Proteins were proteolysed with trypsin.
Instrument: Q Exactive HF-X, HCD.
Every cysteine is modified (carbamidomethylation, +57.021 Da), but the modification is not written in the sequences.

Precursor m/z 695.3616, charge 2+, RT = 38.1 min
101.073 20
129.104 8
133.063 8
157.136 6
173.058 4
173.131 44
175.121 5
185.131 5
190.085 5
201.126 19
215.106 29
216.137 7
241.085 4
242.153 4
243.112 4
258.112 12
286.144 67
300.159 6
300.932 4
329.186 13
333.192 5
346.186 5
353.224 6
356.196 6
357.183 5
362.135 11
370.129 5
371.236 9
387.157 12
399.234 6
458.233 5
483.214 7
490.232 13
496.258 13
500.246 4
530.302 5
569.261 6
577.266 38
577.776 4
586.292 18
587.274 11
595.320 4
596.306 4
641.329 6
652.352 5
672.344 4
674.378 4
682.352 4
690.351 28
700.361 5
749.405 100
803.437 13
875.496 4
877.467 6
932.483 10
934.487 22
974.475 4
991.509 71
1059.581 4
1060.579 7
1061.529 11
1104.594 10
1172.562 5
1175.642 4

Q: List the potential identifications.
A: SIQEEIISKN[Deamidated]GGN - 0.85; else something unlisted - 0.15

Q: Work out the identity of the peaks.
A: y1 at 133.063 | y2 at 190.085 | y4 at 362.135 | y5 at 490.232 | y6 at 577.266 | y7 at 690.351 | y8 at 803.437 | y9 at 932.483 | y10 at 1061.529 | b2 at 201.126 | b3 at 329.186 | b4 at 458.233 | b5 at 587.274 | b6 at 700.361 | y2-NH3 at 173.058 | y7-H2O at 672.344 | y11-NH3 at 1172.562 | y11-H2O²⁺ at 586.292 | b5-H2O at 569.261 | b6-H2O at 682.352 | a2 at 173.131 | int(QEE) at 387.157 | immonium Q at 101.073

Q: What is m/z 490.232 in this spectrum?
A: Peak m/z 490.232 -> y5: the last 5 residues (KNGGN), charge 1+.

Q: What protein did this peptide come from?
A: Elongation factor G (fusA, A0A2R7ZU98, Carnobacterium divergens), residues 681 to 693.

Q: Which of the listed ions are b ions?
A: b2, b3, b4, b5 and b6.